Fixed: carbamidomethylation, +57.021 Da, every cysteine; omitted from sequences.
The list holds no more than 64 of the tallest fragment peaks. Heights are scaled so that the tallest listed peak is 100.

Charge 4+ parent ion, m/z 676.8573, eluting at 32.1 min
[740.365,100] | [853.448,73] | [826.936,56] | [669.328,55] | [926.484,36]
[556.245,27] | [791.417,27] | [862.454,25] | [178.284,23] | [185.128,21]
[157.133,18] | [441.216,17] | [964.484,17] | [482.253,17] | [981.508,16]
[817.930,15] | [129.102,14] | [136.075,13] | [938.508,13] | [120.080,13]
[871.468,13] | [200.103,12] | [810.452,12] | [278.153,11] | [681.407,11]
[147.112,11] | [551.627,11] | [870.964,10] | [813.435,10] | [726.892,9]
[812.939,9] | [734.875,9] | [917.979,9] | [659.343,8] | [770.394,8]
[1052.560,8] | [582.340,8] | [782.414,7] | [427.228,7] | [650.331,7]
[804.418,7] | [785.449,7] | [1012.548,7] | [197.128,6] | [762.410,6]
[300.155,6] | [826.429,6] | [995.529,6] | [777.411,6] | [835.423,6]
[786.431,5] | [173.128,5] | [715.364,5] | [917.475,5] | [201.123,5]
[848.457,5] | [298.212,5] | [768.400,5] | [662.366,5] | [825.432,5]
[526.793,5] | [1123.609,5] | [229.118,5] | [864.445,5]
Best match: LALFHVEQGKTVEEAAQLALDYMK (prob. 0.99)
Modifications: none
Chemical formula: C122H194N30O37S
Error: +2.2 ppm
Backbone bonds with an ion: 19 of 23
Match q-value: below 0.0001
Protein: Isoaspartyl peptidase/L-asparaginase (Asrgl1, Q8C0M9)
Species: Mus musculus
Measured neutral mass: 2703.400 Da
Order not fixed by the main ion series: F4-H5, K10-E13
Annotation:
[740.365,100] y6+ | [853.448,73] y7+ | [826.936,56] b15++ | [669.328,55] y5+ | [926.484,36] b17++
[556.245,27] y4+ | [791.417,27] b14++ | [862.454,25] b16++ | [178.284,23] unknown | [185.128,21] b2+
[157.133,18] a2+ | [441.216,17] y3+ | [964.484,17] y8-NH3+ | [482.253,17] y8-H2O++ | [981.508,16] y8+
[817.930,15] b15-H2O++ | [129.102,14] y1-H2O+ | [136.075,13] imm Y | [938.508,13] b8+ | [120.080,13] imm F
[871.468,13] unknown | [200.103,12] AQ internal | [810.452,12] b7+ | [278.153,11] y2+ | [681.407,11] b6+
[147.112,11] y1+ | [551.627,11] b15+++ | [870.964,10] unknown | [813.435,10] unknown | [726.892,9] b13++
[812.939,9] unknown | [734.875,9] unknown | [917.979,9] b17-H2O++ iso1 | [659.343,8] unknown | [770.394,8] unknown
[1052.560,8] unknown | [582.340,8] b5+ | [782.414,7] b14-H2O++ | [427.228,7] y7++ | [650.331,7] unknown
[804.418,7] unknown | [785.449,7] unknown | [1012.548,7] unknown | [197.128,6] unknown | [762.410,6] unknown
[300.155,6] ALD internal | [826.429,6] unknown | [995.529,6] b9+ | [777.411,6] unknown | [835.423,6] unknown
[786.431,5] unknown | [173.128,5] TV-CO internal | [715.364,5] unknown | [917.475,5] b17-H2O++ | [201.123,5] TV internal
[848.457,5] unknown | [298.212,5] b3+ | [768.400,5] unknown | [662.366,5] unknown | [825.432,5] unknown
[526.793,5] unknown | [1123.609,5] unknown | [229.118,5] VE internal | [864.445,5] y23+++

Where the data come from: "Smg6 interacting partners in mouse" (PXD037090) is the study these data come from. Biological source: Mus musculus. Recorded for this sample: material: chromatoid body from testis; genotype: Smg6 germ-cell conditional knockout (Ngn3-Cre); extract: DDX4 immunoprecipitation (chromatoid body isolation). The proteins underwent trypsin digestion. Acquisition details: instrument LTQ Orbitrap Elite, fragmentation HCD.